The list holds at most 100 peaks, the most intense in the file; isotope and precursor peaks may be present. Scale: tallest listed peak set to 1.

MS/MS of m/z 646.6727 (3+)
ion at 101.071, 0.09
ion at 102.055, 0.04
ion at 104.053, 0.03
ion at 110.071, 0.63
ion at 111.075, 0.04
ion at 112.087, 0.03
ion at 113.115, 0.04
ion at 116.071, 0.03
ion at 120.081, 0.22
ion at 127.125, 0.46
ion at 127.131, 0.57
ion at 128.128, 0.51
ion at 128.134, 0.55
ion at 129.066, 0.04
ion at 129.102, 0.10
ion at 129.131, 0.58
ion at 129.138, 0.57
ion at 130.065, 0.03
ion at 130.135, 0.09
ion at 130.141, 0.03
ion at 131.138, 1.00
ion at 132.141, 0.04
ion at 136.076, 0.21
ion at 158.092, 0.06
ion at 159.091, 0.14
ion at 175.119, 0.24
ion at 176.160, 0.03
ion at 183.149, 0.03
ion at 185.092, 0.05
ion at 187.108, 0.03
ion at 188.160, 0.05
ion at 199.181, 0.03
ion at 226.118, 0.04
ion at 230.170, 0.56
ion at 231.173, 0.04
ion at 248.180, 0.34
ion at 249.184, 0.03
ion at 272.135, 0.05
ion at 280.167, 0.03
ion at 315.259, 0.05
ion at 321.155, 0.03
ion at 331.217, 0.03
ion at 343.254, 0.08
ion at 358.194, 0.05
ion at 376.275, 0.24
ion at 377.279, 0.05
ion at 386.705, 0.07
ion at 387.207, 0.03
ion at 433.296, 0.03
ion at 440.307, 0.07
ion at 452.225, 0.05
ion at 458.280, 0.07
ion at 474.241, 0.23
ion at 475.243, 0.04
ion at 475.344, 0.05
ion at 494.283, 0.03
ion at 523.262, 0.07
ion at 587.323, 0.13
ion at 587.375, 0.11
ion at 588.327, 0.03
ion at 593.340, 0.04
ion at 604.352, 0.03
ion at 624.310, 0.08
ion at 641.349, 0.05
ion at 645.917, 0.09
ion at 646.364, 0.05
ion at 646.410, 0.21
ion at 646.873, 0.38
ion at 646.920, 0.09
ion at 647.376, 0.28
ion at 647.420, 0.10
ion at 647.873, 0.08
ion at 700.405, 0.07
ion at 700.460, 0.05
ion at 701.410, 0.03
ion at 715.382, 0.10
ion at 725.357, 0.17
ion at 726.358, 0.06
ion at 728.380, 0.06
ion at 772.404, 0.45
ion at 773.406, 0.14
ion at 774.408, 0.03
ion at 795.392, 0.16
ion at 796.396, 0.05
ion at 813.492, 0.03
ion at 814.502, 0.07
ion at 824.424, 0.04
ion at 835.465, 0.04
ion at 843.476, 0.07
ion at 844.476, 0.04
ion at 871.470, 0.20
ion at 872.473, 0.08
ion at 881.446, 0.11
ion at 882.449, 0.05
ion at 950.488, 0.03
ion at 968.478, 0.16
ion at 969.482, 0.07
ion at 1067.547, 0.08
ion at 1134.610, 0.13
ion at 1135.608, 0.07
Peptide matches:
1. (+229.16)-EDIQGVVSGVTTAYNR [confident]
Formula: C80[13C]4H137N22[15N]O29
Theoretical neutral mass: 1937.0057 Da
Precursor error: -4.9 ppm
Intensity explained: 62%
Protein: IQ motif containing GTPase activating protein 1 (IQGAP1, A0A669CD18)
Location: 692-707
Protein's organism: Oreochromis niloticus
Residues the ladder does not order: E1-D2, Y14-N15
Annotated peaks:
- y1, 175.119
- y3, 452.225
- y4, 523.262
- y5, 624.310
- y6, 725.357
- y7, 824.424
- y8, 881.446
- y9, 968.478
- y10, 1067.547
- b2, 474.241
- b3, 587.323
- b4, 715.382
- b5, 772.404
- b6, 871.470
- y1-NH3, 158.092
- y2-NH3, 272.135
- a1, 331.217
- a6, 843.476
- Q immonium, 101.071
- E immonium, 102.055
- R-NH3 immonium, 112.087
- Y immonium, 136.076
- intact tag, 230.170
- reporter, 127.125
- reporter, 127.131
- reporter, 128.128
- reporter, 128.134
- reporter, 129.131
- reporter, 129.138
- reporter, 130.135
- reporter, 130.141
- reporter, 131.138
- reporter M+1, 132.141
- intact tag M+1, 231.173
- b2 M+1, 475.243
- b3 M+1, 588.327
- y6 M+1, 726.358
- b5 M+1, 773.406
- b5 M+2, 774.408
- a6 M+1, 844.476
- b6 M+1, 872.473
- y8 M+1, 882.449
- y9 M+1, 969.482

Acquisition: Species sampled: Oreochromis niloticus niloticus. Protease for the digest: trypsin. Instrument: Q Exactive; fragmentation: HCD.